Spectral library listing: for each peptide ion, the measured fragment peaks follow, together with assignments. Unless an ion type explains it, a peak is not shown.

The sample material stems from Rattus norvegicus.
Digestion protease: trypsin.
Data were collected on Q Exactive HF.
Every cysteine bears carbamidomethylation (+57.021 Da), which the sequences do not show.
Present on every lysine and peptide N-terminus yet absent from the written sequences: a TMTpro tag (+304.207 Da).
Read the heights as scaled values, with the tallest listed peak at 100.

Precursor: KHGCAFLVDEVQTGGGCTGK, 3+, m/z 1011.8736
305.214 4 tag ion
451.319 8 y1
508.341 19 y2
609.389 16 y3
737.516 11 b1
769.418 9 y4
826.440 12 y5
874.574 13 b2
931.596 4 b3
940.483 41 y7
1023.520 3 y8-H2O
1041.531 45 y8
1063.632 4 a4
1091.627 11 b4
1134.669 7 a5
1151.578 8 y9-H2O
1152.561 12 y9-NH3
1162.663 21 b5
1169.589 24 y9
1268.659 9 y10
1281.737 19 a6
1309.732 62 b6
1379.689 2 y11-H2O
1394.822 16 a7
1397.700 8 y11
1422.817 71 b7
1493.890 7 a8
1512.728 11 y12
1521.884 45 b8
1611.800 6 y13
1636.911 86 b9
1737.958 15 a10
1765.949 100 b10
1837.027 9 a11
1865.021 40 b11
2208.171 3 b15
ID confidence: 0.99

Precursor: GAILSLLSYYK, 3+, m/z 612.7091
136.076 35 immonium Y
173.128 5 internal-LS-CO
183.113 8 internal-LS-H2O
201.123 6 internal-LS
223.108 9 internal-SY-CO
251.103 2 internal-SY
296.197 7 internal-ILS-H2O
305.214 4 tag ion
314.207 2 internal-ILS
362.236 2 b1
405.278 1 a2
433.273 19 b2
451.320 40 y1
518.362 4 a3
546.357 49 b3
614.383 66 y2
631.444 1 a4
659.441 41 b4
718.479 3 a5
728.463 100 b5-H2O
746.473 71 b5
777.447 21 y3
831.562 3 a6
841.546 24 b6-H2O
846.468 2 y4-H2O
859.557 22 b6
864.478 33 y4
959.553 2 y5-H2O
972.641 4 b7
977.562 5 y5
1041.663 16 b8-H2O
1059.674 3 b8
ID confidence: 0.99

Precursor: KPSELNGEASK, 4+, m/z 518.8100
159.076 6 internal-AS
172.072 3 internal-NG
187.071 7 internal-GE
228.134 2 internal-LN
305.214 9 tag ion
451.320 44 y1
538.352 67 y2
609.389 37 y3
709.522 4 a1
737.517 42 b1
738.434 2 y4
777.443 3 y5-H2O
795.455 4 y5
903.590 8 b3-H2O
921.602 15 b3
1022.649 16 a4
1032.633 7 b4-H2O
1050.644 100 b4
1135.734 9 a5
1145.719 5 b5-H2O
1163.727 39 b5
1249.778 3 a6
1277.771 27 b6
1306.799 2 a7
1316.781 11 b7-H2O
1334.793 49 b7
1435.841 7 a8
1446.810 14 b8-NH3
1463.835 20 b8
1517.846 2 b9-NH3
ID confidence: 0.99

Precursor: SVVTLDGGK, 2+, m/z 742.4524
305.214 5 tag ion
364.251 1 a1
392.246 12 b1
451.320 5 y1
463.320 4 a2
473.304 2 b2-H2O
491.315 14 b2
508.341 3 y2
562.388 3 a3
565.363 25 y3
590.383 15 b3
673.420 2 b4-H2O
680.390 12 y4
691.431 12 b4
776.519 1 a5
786.504 3 b5-H2O
793.473 8 y5
804.515 6 b5
894.521 17 y6
919.541 22 b6
976.564 3 b7
993.590 9 y7
1033.584 3 b8
1092.659 4 y8
1483.897 100 precursor
ID confidence: 0.99

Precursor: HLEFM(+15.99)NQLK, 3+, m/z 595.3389
110.071 33 immonium H
120.081 22 immonium F
221.640 10 b1²⁺
243.109 3 internal-NQ
262.086 4 internal-M(+15.99)N
295.111 4 internal-FM(+15.99)
305.214 14 tag ion
414.279 13 a1
442.273 66 b1
451.320 76 y1
527.362 7 a2
555.357 35 b2
564.404 47 y2
656.405 17 a3
674.454 4 y3-H2O
675.436 12 y3-NH3
684.400 100 b3
692.463 10 y3
789.479 6 y4-NH3
803.474 18 a4
806.505 14 y4
813.456 4 b4-H2O
831.468 48 b4
889.543 3 y5-CH4SO
914.505 11 b5-CH4SO
978.503 21 b5
1028.546 12 b6-CH4SO
1036.611 2 y6-CH4SO
1064.550 3 a6
1092.546 16 b6
1156.606 5 b7-CH4SO
1203.578 3 b7-NH3
1220.606 3 b7
ID confidence: 0.99